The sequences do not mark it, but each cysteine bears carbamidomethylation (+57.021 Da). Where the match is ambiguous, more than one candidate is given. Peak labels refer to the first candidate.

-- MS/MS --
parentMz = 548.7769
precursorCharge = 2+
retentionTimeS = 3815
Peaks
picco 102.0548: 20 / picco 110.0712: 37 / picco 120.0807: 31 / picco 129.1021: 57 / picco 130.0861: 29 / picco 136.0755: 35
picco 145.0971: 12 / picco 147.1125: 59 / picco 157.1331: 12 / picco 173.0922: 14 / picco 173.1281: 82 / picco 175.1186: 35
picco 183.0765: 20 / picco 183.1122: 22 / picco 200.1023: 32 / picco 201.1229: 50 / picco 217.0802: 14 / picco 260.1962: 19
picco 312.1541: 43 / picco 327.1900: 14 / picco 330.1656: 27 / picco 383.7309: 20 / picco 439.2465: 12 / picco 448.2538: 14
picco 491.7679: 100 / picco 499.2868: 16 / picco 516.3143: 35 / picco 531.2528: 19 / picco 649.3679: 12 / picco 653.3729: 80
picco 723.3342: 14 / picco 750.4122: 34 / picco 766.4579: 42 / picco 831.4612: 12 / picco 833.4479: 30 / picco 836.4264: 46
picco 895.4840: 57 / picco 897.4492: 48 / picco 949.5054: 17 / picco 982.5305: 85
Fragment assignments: [(175.1186, "y1 +R"), (649.3679, "y5"), (750.4122, "y6 +T"), (897.4492, "y7 +M(+15.99)"), (200.1023, "b2 +AQ"), (833.4479, "y7-CH4SO"), (183.0765, "b2-NH3"), (120.0807, "imm. F")]
Ranking:
1. AQM(+15.99)TDVFIR, probability 99%
Mods: oxidation on M3 | Elemental formula: C47H77N13O15S | Error: +0.9 ppm | Share of listed intensity explained: 18% | Backbone bonds with an ion: 4 of 8 | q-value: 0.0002 | Measured neutral mass: 1095.539 Da
Probably co-isolated: LSEIHAVAGAK (2+, m/z 548.31): y1 147.1125, b2 201.1229, b3 330.1656, y6 516.3143, y7 653.3729, y8 766.4579, b10 949.5054, y10 982.5305

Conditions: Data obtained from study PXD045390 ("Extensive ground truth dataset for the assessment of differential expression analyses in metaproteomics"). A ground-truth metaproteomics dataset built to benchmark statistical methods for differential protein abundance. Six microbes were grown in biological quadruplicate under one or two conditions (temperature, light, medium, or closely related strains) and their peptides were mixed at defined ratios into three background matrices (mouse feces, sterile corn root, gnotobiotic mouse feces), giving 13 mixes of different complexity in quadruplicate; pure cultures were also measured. Digestion: trypsin. Acquisition: HCD on Orbitrap Exploris 480.